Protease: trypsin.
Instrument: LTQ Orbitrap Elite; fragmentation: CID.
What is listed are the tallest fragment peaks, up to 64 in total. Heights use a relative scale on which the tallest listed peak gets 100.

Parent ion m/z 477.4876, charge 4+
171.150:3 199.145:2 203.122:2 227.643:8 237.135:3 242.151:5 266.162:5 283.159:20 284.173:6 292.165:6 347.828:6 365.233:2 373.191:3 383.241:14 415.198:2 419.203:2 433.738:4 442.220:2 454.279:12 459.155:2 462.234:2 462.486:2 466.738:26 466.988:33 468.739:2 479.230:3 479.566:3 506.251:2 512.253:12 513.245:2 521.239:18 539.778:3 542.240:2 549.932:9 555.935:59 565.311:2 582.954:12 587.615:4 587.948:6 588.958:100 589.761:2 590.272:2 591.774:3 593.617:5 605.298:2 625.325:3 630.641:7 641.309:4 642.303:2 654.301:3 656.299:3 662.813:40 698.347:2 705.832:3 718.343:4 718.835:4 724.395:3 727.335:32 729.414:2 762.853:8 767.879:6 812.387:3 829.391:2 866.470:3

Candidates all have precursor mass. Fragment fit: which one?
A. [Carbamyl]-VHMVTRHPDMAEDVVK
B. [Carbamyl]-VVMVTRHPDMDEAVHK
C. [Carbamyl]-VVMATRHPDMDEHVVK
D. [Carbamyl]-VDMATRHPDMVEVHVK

The answer is B.

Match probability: 85%
Peak identities: y4^2 = 227.643; internal-VH = 237.135; b2 = 242.151; y2-H2O = 266.162; y5-H2O^2 = 283.159; y2 = 284.173; y5^2 = 292.165; y9^3 = 347.828; y3-H2O = 365.233; b3 = 373.191; y3 = 383.241; y7^2 = 415.198; b7^2 = 433.738; y4 = 454.279; internal-PDMD = 459.155; y12^3 = 479.230; y12^3+i = 479.566; internal-RHPD = 506.251; y13^3 = 512.253; y9^2 = 521.239; b9^2 = 539.778; y14^3 = 555.935; y5-H2O = 565.311; b15^3 = 587.615; b15^3+i = 587.948; y15^3 = 588.958; b10^2 = 605.298; b11-NH3^2 = 654.301; b11^2 = 662.813; y6 = 698.347; y12^2 = 718.343; b12^2 = 727.335; b6 = 729.414; b13^2 = 762.853; y13^2 = 767.879; b14^2 = 812.387; y7 = 829.391; b7 = 866.470